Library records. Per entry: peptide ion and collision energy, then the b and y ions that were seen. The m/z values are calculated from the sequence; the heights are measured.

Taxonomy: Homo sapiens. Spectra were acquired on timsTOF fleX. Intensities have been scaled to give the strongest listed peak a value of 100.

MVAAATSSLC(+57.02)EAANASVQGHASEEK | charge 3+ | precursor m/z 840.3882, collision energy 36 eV
900.91 10 y17^2+
944.43 47 y18^2+
978.95 45 b20^2+
987.94 56 y19^2+
992.45 40 b10
1038.47 100 y20^2+
1071.51 22 y10
1073.99 66 y21^2+
1109.51 36 y22^2+
1145.02 67 y23^2+

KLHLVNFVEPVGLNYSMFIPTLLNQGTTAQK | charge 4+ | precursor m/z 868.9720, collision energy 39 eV
733.38 10 y7
847.43 13 y8
852.51 11 b7
862.48 26 b15^2+
875.46 20 y16^2+
906.00 11 b16^2+
951.58 18 b8
960.51 22 y9
971.52 100 b17^2+
1045.05 38 b18^2+
1073.59 19 y10
1080.62 16 b9
1101.59 20 b19^2+
1148.60 14 y21^2+
1197.13 12 y22^2+
1200.64 16 b21^2+
1271.70 24 y12

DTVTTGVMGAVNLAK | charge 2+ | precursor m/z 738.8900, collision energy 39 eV
674.34 15 b7
803.44 17 y8
805.38 4 b8
902.51 16 y9
933.43 23 b10
959.53 100 y10
1032.50 19 b11
1060.58 76 y11
1161.63 7 y12
1260.70 10 y13

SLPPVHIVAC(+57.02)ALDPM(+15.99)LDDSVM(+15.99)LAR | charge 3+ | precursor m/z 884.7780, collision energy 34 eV
789.88 25 y14^2+
865.95 42 b16^2+
869.89 47 y15^2+
905.41 52 y16^2+
914.55 21 b9
922.43 49 y8
923.47 50 b17^2+
980.98 53 b18^2+
1024.49 24 b19^2+
1035.51 100 y9
1074.03 68 b20^2+
1145.61 33 b11
1239.61 99 b23^2+

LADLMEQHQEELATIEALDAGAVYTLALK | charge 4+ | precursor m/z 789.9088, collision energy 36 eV
801.38 54 b7
805.38 35 b14^2+
807.50 10 y7
861.92 43 b15^2+
878.53 30 y8
926.44 58 b16^2+
935.56 86 y9
961.96 68 b17^2+
1006.59 100 y10
1018.50 49 b18^2+
1076.02 28 b19^2+
1121.62 28 y11
1178.62 37 y22^2+
1508.70 44 b13

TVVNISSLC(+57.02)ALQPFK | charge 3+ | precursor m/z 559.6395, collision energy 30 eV
863.44 80 y7
974.50 41 b9
976.53 65 y8
1045.53 53 b10
1063.56 100 y9
1150.59 33 y10

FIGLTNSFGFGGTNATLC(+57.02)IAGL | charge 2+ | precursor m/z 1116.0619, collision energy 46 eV
880.46 27 b8
937.48 100 b9
1090.56 28 y11
1141.57 12 b11
1294.65 47 y13

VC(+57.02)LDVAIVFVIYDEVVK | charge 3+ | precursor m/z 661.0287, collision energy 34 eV
658.32 42 b6
752.38 9 y6
771.41 14 b7
865.47 100 y7
870.48 42 b8
964.53 40 y8
1017.54 38 b9
1111.60 60 y9

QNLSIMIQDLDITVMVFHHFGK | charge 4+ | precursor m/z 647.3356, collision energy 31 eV
772.39 93 y6
772.41 18 y13^2+
800.43 61 b7
871.46 60 y7
893.95 95 y15^2+
950.49 58 y16^2+
1002.50 92 y8
1016.01 41 y17^2+
1043.52 100 b9
1101.57 13 y9
1172.61 60 y20^2+
1202.61 40 y10

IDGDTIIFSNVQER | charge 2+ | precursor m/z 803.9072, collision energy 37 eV
732.36 33 y6
875.45 17 b8
879.43 57 y7
962.48 89 b9
992.52 16 y8
1076.53 100 b10
1105.60 16 y9

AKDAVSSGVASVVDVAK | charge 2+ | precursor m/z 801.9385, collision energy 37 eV
659.34 56 b7
886.46 11 b10
887.52 45 y9
944.54 100 y10
1031.57 32 y11
1072.56 45 b12
1118.61 17 y12
1217.67 28 y13

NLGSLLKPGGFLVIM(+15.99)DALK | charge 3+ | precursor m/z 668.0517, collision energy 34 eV
859.50 75 y16^2+
888.01 84 y17^2+
937.55 72 b10
944.55 100 y18^2+
1084.61 18 b11
1276.70 41 y12